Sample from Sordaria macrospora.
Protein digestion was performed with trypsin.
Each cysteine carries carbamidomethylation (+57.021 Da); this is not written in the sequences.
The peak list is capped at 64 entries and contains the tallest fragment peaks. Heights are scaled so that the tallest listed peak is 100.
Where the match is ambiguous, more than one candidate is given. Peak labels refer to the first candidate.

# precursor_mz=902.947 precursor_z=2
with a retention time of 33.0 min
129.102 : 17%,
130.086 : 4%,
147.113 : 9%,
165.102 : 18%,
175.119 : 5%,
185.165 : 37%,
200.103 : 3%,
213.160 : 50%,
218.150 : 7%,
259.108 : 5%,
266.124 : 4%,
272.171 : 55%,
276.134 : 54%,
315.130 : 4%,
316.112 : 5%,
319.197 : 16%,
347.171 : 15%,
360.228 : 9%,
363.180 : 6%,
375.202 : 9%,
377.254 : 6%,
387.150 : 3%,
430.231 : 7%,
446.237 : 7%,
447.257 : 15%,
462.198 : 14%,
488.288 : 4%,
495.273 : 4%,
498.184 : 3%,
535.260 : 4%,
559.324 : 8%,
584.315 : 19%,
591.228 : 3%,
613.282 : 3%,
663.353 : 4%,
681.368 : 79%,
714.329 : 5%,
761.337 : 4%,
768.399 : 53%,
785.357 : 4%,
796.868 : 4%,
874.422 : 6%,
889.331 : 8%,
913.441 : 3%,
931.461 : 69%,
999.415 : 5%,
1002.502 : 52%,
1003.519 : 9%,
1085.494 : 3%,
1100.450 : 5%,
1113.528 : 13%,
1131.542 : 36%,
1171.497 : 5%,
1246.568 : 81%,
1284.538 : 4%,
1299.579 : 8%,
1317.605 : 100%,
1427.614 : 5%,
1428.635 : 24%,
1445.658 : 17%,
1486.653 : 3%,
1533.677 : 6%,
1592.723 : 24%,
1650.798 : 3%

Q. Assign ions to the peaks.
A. 147.113 = y(1) +K, 218.150 = y(2) +A, 319.197 = y(3) +T, 447.257 = y(4) +Q, 584.315 = y(5) +H, 681.368 = y(6) +P, 768.399 = y(7) +S, 931.461 = y(8) +Y, 1002.502 = y(9) +A, 1131.542 = y(10) +E, 1246.568 = y(11) +D, 1317.605 = y(12) +A, 1445.658 = y(13) +Q, 1592.723 = y(14) +F, 796.868 = y(14) 2+, 213.160 = b(2) +IV, 360.228 = b(3) +F, 488.288 = b(4) +Q, 559.324 = b(5) +A, 874.422 = b(8) +DEA, 129.102 = y(1)-H2O, 130.086 = y(1)-NH3, 430.231 = y(4)-NH3, 663.353 = y(6)-H2O, 1113.528 = y(10)-H2O, 1428.635 = y(13)-NH3, 714.329 = y(13)-H2O 2+, 185.165 = a(2), 200.103 = int. QA, 266.124 = int. HQ, 276.134 = int. FQ, 315.130 = int. QAD, 316.112 = int. ADE, 347.171 = int. FQA, 363.180 = int. PHQ, 375.202 = int. VFQ, 387.150 = int. ADEA, 446.237 = int. VFQA, 462.198 = int. FQAD, 535.260 = int. PHQTA

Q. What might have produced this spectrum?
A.
1. IVFQADEAYSPHQTAK (0.99)